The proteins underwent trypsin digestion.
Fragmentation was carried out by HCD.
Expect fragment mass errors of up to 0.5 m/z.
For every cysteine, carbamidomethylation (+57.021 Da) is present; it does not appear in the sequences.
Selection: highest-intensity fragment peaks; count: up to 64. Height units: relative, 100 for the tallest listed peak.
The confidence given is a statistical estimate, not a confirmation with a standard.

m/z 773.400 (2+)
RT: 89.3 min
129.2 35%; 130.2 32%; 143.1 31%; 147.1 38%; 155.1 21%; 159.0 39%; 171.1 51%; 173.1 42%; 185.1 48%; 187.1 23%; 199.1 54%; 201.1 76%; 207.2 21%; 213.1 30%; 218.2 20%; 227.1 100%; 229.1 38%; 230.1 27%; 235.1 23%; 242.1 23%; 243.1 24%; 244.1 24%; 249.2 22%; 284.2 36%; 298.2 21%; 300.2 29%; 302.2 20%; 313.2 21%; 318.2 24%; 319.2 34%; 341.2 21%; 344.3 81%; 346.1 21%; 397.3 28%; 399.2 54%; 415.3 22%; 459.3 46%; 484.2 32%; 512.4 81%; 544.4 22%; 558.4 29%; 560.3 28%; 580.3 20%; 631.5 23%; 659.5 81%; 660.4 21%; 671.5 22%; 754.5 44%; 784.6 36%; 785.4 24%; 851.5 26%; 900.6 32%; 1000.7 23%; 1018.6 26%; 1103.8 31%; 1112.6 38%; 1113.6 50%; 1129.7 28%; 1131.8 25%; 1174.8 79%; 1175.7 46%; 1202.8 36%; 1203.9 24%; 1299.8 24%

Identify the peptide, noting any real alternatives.
RGNDDLLFSIAPEV
Confidence in the match: 99%

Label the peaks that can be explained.
344.3 = y3; 415.3 = y4; 1103.8 = y10; 558.4 = b5; 671.5 = b6; 784.6 = b7; 1018.6 = b9; 1131.8 = b10; 1202.8 = b11; 1299.8 = b12; 397.3 = y4-H2O; 1000.7 = b9-H2O; 129.2 = a1; 300.2 = a3; 1203.9 = b11 13C